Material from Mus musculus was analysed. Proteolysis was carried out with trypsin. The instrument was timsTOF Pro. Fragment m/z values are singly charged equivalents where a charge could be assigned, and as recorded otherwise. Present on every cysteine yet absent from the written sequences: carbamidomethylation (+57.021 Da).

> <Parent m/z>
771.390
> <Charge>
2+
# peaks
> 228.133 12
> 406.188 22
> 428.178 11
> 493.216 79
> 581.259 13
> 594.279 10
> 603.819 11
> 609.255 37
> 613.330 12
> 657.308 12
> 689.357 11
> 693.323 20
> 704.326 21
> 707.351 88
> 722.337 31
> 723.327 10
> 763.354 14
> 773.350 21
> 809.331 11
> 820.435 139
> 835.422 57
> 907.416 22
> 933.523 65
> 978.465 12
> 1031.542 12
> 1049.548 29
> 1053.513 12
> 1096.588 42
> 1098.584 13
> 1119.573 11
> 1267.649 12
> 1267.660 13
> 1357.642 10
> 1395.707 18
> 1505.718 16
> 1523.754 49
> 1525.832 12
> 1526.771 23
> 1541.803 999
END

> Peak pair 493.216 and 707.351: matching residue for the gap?
With a residue mass of 214.132, lysine (K) with hydroxyisobutyrylation matches the gap of 214.135.

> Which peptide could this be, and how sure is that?
TDTQYLLK[+86.0368]SACR - 0.90

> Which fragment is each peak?
820.435 y6; 707.351 y5; 493.216 y4; 933.523 y7; 835.422 b7; 1096.588 y8; 609.255 b5; 722.337 b6; 1049.548 b8; 406.188 y3; 704.326 b6-H2O; 581.259 a5; 1031.542 b8-H2O; 428.178 b4-H2O; 603.819 y9-H2O 2+

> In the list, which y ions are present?
y3, y4, y5, y6, y7 and y8.

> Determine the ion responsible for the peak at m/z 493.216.
m/z 493.216 is due to y4, that is, the last 4 residues (SACR), charge 1+.

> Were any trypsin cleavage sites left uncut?
No, none.